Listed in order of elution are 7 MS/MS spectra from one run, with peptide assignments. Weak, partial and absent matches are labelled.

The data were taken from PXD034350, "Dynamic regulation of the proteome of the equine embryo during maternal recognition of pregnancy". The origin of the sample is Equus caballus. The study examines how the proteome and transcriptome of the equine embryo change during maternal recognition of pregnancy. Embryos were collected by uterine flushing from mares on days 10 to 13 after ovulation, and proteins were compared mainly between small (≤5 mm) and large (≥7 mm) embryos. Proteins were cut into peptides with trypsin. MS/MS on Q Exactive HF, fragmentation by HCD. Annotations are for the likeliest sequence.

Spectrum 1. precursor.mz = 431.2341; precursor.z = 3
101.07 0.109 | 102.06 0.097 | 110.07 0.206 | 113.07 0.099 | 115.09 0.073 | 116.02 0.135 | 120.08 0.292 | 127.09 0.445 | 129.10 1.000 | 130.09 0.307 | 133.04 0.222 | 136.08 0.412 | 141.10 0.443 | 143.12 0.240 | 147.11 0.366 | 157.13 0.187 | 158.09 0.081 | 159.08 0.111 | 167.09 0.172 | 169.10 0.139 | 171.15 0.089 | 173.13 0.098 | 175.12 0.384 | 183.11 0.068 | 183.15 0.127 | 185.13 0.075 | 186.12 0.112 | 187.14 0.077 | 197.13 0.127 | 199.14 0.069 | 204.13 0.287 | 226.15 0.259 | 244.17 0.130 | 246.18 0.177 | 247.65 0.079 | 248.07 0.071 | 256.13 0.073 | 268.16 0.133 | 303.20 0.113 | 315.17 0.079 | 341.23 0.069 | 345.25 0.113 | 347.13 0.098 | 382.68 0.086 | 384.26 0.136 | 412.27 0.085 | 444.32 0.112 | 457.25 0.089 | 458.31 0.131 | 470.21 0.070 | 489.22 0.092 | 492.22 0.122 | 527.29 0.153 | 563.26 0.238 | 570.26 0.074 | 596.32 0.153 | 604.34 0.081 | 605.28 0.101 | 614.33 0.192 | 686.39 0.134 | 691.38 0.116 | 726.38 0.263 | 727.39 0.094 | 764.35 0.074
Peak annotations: 147.11 = y1; 246.18 = y2; 345.25 = y3; 173.13 = y3^2; 444.32 = y4; 604.34 = y5; 691.38 = y6; 186.12 = b1; 384.26 = b3; 129.10 = y1-18; 130.09 = y1-17; 268.16 = b2-17; 133.04 = C(cam) immonium
Candidate: [Carbamidomethyl]-KVVGC[Carbamidomethyl]SC[Carbamidomethyl]VVVK
ID confidence: moderate
Next best: K[Carbamidomethyl]VVGC[Carbamidomethyl]SC[Carbamidomethyl]VVVK [very low]
From protein: 40S ribosomal protein S12 (RPS12, A0A3Q2I8Q1)
Position in protein: 136-146
Neutral mass: 1290.680 Da

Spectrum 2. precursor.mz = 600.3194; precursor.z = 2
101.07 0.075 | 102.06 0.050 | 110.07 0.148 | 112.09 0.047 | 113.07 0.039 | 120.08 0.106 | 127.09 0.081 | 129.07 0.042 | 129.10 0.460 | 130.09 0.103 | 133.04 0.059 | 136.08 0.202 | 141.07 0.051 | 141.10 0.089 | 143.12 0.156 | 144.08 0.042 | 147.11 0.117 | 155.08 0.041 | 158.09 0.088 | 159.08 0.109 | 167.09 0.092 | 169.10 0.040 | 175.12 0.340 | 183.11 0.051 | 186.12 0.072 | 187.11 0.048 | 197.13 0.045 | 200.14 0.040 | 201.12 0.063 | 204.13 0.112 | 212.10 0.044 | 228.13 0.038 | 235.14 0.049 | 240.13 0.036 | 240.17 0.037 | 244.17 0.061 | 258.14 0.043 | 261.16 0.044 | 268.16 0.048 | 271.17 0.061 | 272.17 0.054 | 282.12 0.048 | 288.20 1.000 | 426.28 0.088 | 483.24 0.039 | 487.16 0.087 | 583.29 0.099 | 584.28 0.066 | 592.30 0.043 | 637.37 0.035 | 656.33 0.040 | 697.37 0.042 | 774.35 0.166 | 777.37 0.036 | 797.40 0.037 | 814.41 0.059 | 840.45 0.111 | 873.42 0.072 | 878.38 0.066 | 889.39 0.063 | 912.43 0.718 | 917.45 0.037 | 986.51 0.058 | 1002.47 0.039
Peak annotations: 175.12 = y1; 288.20 = y2; 774.35 = y6; 873.42 = y7; 986.51 = y8; 426.28 = b3; 637.37 = b5; 797.40 = b6; 912.43 = b7; 158.09 = y1-17; 271.17 = y2-17; 197.13 = int VP; 212.10 = int PN; 487.16 = int PNC[Carbamidomethyl]D; 112.09 = R-17 immonium; 133.04 = C(cam) immonium
Candidate: [Carbamidomethyl]-RLVPNC[Carbamidomethyl]DIR
ID confidence: moderate
Next best: none in contention
Neutral mass: 1198.624 Da

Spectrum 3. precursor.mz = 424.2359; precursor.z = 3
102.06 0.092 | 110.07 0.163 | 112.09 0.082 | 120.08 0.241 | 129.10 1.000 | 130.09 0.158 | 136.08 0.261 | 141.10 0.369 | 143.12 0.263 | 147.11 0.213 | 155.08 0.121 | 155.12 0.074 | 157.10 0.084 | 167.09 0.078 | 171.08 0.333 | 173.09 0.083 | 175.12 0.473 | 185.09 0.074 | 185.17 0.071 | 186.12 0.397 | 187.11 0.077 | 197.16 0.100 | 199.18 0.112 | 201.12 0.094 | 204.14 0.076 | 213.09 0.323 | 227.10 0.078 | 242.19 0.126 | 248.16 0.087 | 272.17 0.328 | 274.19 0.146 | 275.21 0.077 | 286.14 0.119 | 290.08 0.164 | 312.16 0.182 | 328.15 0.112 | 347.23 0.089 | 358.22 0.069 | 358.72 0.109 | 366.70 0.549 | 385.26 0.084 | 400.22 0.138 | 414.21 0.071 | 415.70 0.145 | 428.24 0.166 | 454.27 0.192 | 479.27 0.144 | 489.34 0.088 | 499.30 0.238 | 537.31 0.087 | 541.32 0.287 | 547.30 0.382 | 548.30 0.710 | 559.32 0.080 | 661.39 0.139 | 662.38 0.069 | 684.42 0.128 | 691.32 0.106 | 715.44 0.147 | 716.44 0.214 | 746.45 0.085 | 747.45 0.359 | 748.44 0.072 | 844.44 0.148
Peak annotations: 175.12 = y1; 272.17 = y2; 385.26 = y3; 499.30 = y4; 684.42 = y5; 844.44 = y6; 479.27 = y7^2; 414.21 = y6-17^2; 102.06 = a1; 173.09 = a2; 112.09 = R-17 immonium
Candidate: EAIIC[Carbamidomethyl]K[Carbamidomethyl]NIPR
ID confidence: high
Next best: none in contention
Chemical formula: C54H95N17O16S
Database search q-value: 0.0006
From protein: isocitrate dehydrogenase (NADP(+)) (IDH1, A0A9L0TM63)
Position in protein: 337-346
Neutral mass: 1269.686 Da
Residues the ladder does not order: E1-I3

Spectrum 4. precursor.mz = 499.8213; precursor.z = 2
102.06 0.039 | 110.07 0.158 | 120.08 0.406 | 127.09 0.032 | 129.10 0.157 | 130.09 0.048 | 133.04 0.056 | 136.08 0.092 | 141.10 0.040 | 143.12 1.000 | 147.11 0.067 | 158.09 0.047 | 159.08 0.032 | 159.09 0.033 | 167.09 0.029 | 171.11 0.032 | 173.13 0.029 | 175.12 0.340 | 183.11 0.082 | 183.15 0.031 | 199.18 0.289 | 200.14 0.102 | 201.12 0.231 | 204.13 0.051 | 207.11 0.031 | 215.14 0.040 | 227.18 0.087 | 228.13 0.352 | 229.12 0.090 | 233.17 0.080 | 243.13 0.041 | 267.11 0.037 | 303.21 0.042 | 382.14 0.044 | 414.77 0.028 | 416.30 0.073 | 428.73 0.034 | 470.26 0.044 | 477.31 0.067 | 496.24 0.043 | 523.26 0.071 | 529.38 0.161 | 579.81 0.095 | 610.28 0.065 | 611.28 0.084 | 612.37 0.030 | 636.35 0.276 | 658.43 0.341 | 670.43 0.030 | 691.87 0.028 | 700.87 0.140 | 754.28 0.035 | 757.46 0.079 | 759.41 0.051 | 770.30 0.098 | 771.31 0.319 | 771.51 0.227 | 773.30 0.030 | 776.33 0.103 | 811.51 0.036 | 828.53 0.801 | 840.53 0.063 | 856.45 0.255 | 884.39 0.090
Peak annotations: 175.12 = y1; 303.21 = y2; 416.30 = y3; 529.38 = y4; 658.43 = y5; 771.51 = y6; 828.53 = y7; 414.77 = y7^2; 171.11 = b1; 228.13 = b2; 470.26 = b4; 158.09 = y1-17; 811.51 = y7-17; 143.12 = a1; 200.14 = a2; 199.18 = int II-28; 215.14 = int IE-28; 227.18 = int II; 243.13 = int IE; 102.06 = E immonium
Candidate: [Carbamidomethyl]-IGIEIIKR
ID confidence: high
Next best: none in contention
Chemical formula: C45H83N13O12
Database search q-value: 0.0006
Neutral mass: 997.628 Da
Residues the ladder does not order: none

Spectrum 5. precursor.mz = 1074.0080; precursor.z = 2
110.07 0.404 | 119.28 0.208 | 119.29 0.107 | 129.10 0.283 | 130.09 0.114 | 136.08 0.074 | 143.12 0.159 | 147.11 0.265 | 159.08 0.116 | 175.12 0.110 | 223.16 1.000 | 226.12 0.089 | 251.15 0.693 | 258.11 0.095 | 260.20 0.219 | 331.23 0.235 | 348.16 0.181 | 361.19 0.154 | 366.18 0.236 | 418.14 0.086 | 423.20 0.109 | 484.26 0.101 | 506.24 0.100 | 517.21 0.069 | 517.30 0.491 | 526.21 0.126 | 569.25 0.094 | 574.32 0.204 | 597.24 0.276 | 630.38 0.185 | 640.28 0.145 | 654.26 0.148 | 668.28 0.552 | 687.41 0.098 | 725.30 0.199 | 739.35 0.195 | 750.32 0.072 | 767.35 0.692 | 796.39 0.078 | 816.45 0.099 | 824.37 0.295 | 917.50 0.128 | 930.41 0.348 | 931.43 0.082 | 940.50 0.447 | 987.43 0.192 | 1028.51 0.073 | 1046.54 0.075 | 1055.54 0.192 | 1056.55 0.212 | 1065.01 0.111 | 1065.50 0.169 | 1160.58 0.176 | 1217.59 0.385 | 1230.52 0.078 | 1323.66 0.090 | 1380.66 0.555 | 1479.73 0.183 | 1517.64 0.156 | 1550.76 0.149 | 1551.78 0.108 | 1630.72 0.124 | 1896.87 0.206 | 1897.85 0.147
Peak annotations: 147.11 = y1; 260.20 = y2; 331.23 = y3; 517.30 = y5; 630.38 = y6; 816.45 = y7; 917.50 = y8; 1046.54 = y9; 1160.58 = y10; 1217.59 = y11; 1380.66 = y12; 1479.73 = y13; 1550.76 = y14; 1896.87 = y17; 251.15 = b2; 366.18 = b3; 526.21 = b4; 597.24 = b5; 668.28 = b6; 767.35 = b7; 930.41 = b8; 987.43 = b9; 1230.52 = b11; 1517.64 = b13; 1630.72 = b14; 129.10 = y1-18; 130.09 = y1-17; 1028.51 = y9-18; 348.16 = b3-18; 750.32 = b13-18^2; 223.16 = a2; 569.25 = a5; 739.35 = a7; 1065.01 = precursor-18^2; 1065.50 = precursor-17^2; 258.11 = int GEA; 418.14 = int DC[Carbamidomethyl]AA; 110.07 = H immonium; 136.08 = Y immonium
Candidate: HIDC[Carbamidomethyl]AAVYGNETE[Carbamidomethyl]IGEALK
ID confidence: moderate
Next best: none in contention
Neutral mass: 2146.001 Da

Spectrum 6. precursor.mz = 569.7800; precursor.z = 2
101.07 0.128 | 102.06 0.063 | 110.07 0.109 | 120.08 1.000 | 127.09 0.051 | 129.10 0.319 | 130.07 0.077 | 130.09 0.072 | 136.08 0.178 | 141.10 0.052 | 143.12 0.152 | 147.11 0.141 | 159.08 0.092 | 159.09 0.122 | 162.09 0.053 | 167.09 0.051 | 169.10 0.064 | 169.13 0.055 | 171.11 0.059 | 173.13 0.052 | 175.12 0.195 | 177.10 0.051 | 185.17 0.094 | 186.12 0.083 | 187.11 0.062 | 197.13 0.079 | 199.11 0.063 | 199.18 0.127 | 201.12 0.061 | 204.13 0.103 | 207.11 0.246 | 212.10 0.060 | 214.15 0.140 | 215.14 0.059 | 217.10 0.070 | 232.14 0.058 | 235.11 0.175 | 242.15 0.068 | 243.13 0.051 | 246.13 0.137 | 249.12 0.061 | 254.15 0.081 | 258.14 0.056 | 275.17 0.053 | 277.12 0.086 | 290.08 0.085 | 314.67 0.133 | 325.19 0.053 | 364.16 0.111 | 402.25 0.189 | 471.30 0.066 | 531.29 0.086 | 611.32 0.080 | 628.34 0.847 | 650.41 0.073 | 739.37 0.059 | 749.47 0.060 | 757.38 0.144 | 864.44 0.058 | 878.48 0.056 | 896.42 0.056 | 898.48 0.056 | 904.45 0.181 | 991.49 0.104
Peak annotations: 175.12 = y1; 531.29 = y4; 628.34 = y5; 314.67 = y5^2; 757.38 = y6; 904.45 = y7; 991.49 = y8; 235.11 = b2; 611.32 = y5-17; 739.37 = y6-18; 217.10 = b2-18; 364.16 = b3-18; 207.11 = a2; 143.12 = int GI-28; 171.11 = int GI; 249.12 = int FE-28; 277.12 = int FE; 102.06 = E immonium; 120.08 = F immonium
Candidate: FSFEPE[Carbamidomethyl]GIR
ID confidence: very low
Next best: none in contention
Neutral mass: 1137.545 Da

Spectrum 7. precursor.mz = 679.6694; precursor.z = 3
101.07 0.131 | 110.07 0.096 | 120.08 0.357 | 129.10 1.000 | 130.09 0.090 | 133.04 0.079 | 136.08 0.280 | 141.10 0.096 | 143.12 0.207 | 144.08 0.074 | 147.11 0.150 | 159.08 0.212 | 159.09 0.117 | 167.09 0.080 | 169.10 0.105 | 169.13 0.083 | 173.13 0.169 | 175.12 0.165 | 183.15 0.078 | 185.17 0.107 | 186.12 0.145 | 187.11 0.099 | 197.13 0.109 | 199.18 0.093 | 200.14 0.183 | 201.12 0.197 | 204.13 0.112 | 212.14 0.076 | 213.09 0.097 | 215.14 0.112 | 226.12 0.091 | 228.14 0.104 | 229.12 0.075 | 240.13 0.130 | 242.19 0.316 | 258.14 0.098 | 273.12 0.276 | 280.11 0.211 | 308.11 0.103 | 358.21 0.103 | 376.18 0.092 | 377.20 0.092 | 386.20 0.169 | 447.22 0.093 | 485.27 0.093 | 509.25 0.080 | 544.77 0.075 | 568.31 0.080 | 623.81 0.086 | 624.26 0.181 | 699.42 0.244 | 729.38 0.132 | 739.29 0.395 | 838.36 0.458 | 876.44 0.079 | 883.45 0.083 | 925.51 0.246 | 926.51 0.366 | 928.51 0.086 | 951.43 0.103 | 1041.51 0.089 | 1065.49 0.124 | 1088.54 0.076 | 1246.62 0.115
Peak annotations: 147.11 = y1; 377.20 = y3; 624.26 = y5; 739.29 = y6; 838.36 = y7; 951.43 = y8; 1065.49 = y9; 159.08 = b2; 273.12 = b3; 386.20 = b4; 485.27 = b5; 129.10 = y1-18; 130.09 = y1-17; 258.14 = y2-18; 358.21 = a4; 101.07 = Q immonium; 133.04 = C(cam) immonium
Candidate: TGNLVSLSAQNLVDC[Carbamidomethyl]STEK picked at isotope +1
ID confidence: very high
Next best: none in contention
Chemical formula: C83H142N24O33S
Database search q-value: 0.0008
From protein: Cathepsin S (CTSS, F6VUW2)
Position in protein: 157-175
Neutral mass: 2035.986 Da (M+1 peak)
Residues the ladder does not order: T1-G2, S6-Q10, C15-S16, T17-E18